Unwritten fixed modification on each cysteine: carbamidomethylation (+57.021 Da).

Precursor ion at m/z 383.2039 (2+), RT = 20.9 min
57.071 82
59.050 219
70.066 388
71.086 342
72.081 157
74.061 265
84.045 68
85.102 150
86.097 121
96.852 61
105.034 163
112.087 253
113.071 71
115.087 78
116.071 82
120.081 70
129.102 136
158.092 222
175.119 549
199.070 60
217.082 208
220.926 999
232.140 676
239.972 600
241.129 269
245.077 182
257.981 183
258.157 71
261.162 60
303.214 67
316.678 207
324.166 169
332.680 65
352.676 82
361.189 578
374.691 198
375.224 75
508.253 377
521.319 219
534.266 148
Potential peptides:
1. SFKNGGR [0.70]
2. something unlisted [0.30]
Precursor neutral mass: 764.393 Da
Fragment ions: [(175.119, "y1"), (232.140, "y2"), (534.266, "b5"), (158.092, "y1-NH3"), (374.691, "p-NH3++"), (112.087, "imm R-NH3"), (120.081, "imm F")]

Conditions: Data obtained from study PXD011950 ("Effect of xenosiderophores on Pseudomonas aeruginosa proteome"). Sample origin: Pseudomonas aeruginosa PAO1. The digesting enzyme was trypsin. Source instrument: Q Exactive.